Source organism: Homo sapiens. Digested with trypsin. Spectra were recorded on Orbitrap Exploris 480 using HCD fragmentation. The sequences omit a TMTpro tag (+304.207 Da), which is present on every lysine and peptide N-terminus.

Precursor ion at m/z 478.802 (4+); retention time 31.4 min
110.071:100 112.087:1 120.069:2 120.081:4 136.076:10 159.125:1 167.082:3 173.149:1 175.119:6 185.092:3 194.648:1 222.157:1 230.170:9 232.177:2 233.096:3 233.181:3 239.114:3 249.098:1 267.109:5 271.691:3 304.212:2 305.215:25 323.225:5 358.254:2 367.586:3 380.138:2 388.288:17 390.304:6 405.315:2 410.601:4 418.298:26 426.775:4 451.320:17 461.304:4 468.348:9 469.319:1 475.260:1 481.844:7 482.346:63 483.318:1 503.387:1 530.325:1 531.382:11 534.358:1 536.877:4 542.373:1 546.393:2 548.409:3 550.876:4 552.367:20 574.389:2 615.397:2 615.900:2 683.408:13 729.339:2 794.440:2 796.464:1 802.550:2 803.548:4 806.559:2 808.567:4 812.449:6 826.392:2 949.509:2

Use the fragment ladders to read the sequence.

The precursor appears at m/z 478.802 with charge 4+; its neutral mass is 1911.179 Da.

y ions: C-terminus first, starting mass water plus a proton (19.018):
y1 451.320: +432.302 = K(+304.21)
y2 552.367: +101.047 = T
y3 683.408: +131.041 = M
y4 812.449: +129.041 = E
y5 949.509: +137.060 = H
Interval from the last y ion to the full peptide (MH+): 962.68 = a gap, not read here

b ladder from the N-terminus, baseline proton = 1.007:
b1 418.298: +417.291 = L/I with the terminal +304.21
b2 531.382: +113.084 = L/I

The complement of y 949.509 lies 432.30 from b 531.382: K(+304.21)

Calculated mass 1911.180 Da; matched peptide LIKHEMTK. The mass differences alone cannot distinguish L from I.

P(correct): 99%
What each peak is: [(110.07, "imm. H"), (233.10, "internal-MT"), (239.11, "internal-HE-CO"), (249.10, "internal-HE-H2O"), (267.11, "internal-HE"), (305.22, "intact tag"), (367.59, "b4+++"), (390.30, "a1"), (410.60, "b5+++"), (418.30, "b1"), (451.32, "y1"), (475.26, "y5++"), (482.35, "b3++"), (503.39, "a2"), (531.38, "b2"), (534.36, "y2-H2O"), (546.39, "internal-IK"), (550.88, "b4++"), (552.37, "y2"), (615.40, "b5++"), (615.90, "b5++ M+1"), (683.41, "y3"), (794.44, "y4-H2O"), (812.45, "y4"), (949.51, "y5")]